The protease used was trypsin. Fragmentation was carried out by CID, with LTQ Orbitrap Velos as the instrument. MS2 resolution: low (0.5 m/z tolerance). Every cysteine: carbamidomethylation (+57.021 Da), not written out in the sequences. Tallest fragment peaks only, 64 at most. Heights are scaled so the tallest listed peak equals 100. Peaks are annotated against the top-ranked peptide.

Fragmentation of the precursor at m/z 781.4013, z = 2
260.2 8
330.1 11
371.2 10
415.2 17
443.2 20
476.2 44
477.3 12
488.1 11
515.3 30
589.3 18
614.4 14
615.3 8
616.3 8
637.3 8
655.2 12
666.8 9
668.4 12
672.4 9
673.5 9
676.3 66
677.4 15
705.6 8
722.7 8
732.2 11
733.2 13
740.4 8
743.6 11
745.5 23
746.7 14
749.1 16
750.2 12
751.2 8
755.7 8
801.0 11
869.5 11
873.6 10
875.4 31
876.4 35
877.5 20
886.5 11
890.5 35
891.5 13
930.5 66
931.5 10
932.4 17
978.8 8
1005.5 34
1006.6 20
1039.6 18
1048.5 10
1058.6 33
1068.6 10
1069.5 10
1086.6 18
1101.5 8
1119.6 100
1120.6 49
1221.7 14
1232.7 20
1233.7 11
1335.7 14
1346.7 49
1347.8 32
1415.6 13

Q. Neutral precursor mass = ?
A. Using (m/z − 1.00728) × 2, the mass is 1560.788 Da.

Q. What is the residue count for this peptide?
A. Number of residues: 14.

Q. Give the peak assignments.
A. {"y2": 260.2, "y4": 476.2, "y5": 589.3, "y6": 676.3, "y8": 890.5, "y9": 1005.5, "y10": 1119.6, "y11": 1232.7, "y12": 1346.7, "b3": 330.1, "b4": 443.2, "b6": 672.4, "b8": 886.5, "b10": 1086.6, "b13": 1415.6, "y3-H2O": 371.2, "y10-H2O": 1101.5, "b6-NH3": 655.2, "b8-NH3": 869.5, "b10-H2O": 1068.6, "a4": 415.2, "y4 M+1": 477.3, "y6 M+1": 677.4, "y8 M+1": 891.5, "y9 M+1": 1006.6, "y10 M+1": 1120.6, "y11 M+1": 1233.7, "y12 M+1": 1347.8}

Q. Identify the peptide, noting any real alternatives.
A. SQNINDLTSLSEIK, probability 0.90

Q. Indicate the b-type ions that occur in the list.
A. b3, b4, b6, b8, b10 and b13.

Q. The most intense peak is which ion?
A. You are looking at y10 at m/z 1119.6, which corresponds to the last 10 residues (NDLTSLSEIK), charge 1+.

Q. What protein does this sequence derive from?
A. DNA polymerase III PolC-type (polC, Q600A7, Mesomycoplasma hyopneumoniae), residues 579 to 592.